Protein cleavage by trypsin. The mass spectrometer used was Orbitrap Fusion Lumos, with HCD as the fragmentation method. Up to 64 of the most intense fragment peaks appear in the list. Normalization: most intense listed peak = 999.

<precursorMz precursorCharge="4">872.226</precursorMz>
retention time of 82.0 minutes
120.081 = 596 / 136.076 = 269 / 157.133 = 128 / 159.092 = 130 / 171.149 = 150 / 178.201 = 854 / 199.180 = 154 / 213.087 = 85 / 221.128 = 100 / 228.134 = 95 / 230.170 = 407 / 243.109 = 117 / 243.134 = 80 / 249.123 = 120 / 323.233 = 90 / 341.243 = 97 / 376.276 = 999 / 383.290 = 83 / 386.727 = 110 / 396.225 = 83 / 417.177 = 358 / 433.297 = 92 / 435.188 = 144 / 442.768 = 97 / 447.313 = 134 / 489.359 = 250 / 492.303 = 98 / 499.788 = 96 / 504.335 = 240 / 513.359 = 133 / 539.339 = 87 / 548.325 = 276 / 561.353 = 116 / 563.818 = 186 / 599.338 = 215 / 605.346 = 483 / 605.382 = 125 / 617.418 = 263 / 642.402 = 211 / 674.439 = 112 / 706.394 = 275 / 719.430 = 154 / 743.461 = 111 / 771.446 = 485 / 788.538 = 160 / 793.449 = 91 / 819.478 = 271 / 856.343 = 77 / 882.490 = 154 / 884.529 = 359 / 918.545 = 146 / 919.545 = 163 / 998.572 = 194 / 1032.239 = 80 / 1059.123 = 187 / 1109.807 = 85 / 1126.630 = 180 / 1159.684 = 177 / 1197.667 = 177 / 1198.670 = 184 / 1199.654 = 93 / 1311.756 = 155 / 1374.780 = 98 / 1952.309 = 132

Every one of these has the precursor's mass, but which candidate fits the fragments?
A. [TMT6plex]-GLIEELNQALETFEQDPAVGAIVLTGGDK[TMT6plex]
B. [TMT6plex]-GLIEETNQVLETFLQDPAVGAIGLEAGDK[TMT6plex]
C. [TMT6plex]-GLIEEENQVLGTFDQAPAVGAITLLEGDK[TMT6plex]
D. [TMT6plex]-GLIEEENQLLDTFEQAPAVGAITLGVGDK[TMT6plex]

A: [TMT6plex]-GLIEELNQALETFEQDPAVGAIVLTGGDK[TMT6plex]. The b and y ions that match come to 14 for A, 5 for B, 5 for C and 7 for D.

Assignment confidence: confident
Ions assigned: 120.081 F immonium; 228.134 int AVG; 230.170 whole tag; 376.276 y1; 396.225 int PAVGA; 513.359 b3; 548.325 y3; 605.346 y4; 642.402 b4; 706.394 y5; 771.446 b5; 819.478 y6; 884.529 b6; 918.545 y7; 919.545 y7+i; 998.572 b7; 1126.630 b8; 1159.684 y10; 1197.667 b9; 1198.670 b9+i